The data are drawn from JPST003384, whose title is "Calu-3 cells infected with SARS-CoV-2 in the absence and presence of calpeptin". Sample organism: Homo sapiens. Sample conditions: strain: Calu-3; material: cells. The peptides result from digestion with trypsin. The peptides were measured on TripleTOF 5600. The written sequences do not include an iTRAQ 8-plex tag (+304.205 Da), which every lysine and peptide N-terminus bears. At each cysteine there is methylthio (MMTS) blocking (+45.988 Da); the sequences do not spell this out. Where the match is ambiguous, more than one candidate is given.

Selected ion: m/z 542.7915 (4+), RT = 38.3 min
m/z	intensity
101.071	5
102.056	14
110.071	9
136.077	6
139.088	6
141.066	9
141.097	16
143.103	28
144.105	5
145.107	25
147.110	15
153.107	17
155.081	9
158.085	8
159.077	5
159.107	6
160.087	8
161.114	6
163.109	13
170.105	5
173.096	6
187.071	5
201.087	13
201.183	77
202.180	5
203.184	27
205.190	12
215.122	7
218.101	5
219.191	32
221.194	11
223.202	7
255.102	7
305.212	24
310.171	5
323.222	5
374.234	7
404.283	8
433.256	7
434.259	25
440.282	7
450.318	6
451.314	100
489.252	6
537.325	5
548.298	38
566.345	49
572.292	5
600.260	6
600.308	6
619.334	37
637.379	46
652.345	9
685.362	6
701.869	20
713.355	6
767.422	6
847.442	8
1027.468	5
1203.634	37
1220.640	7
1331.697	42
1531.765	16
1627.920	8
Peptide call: ENAIDRAEQAEADK 60%; else ENALDRAEQAEADK 35%
Mass alone cannot separate the I and L versions.
Measured neutral mass: 2167.137 Da
Fragment annotation (best match):
101.071	5	imm(Q)
102.056	14	imm(E)
110.071	9	unknown
136.077	6	unknown
139.088	6	unknown
141.066	9	unknown
141.097	16	unknown
143.103	28	unknown
144.105	5	unknown
145.107	25	unknown
147.110	15	unknown
153.107	17	unknown
155.081	9	unknown
158.085	8	unknown
159.077	5	int. AD-CO
159.107	6	unknown
160.087	8	unknown
161.114	6	unknown
163.109	13	unknown
170.105	5	unknown
173.096	6	unknown
187.071	5	int. AD
201.087	13	int. AE
201.183	77	unknown
202.180	5	unknown
203.184	27	unknown
205.190	12	unknown
215.122	7	unknown
218.101	5	unknown
219.191	32	unknown
221.194	11	unknown
223.202	7	unknown
255.102	7	unknown
305.212	24	tag ion
310.171	5	unknown
323.222	5	unknown
374.234	7	unknown
404.283	8	unknown
433.256	7	unknown
434.259	25	b1
440.282	7	unknown
450.318	6	unknown
451.314	100	y1
489.252	6	unknown
537.325	5	unknown
548.298	38	b2
566.345	49	y2
572.292	5	unknown
600.260	6	unknown
600.308	6	unknown
619.334	37	b3
637.379	46	y3
652.345	9	y9-H2O²⁺
685.362	6	unknown
701.869	20	b10²⁺
713.355	6	unknown
767.422	6	unknown
847.442	8	b5
1027.468	5	unknown
1203.634	37	b8
1220.640	7	unknown
1331.697	42	b9
1531.765	16	b11
1627.920	8	unknown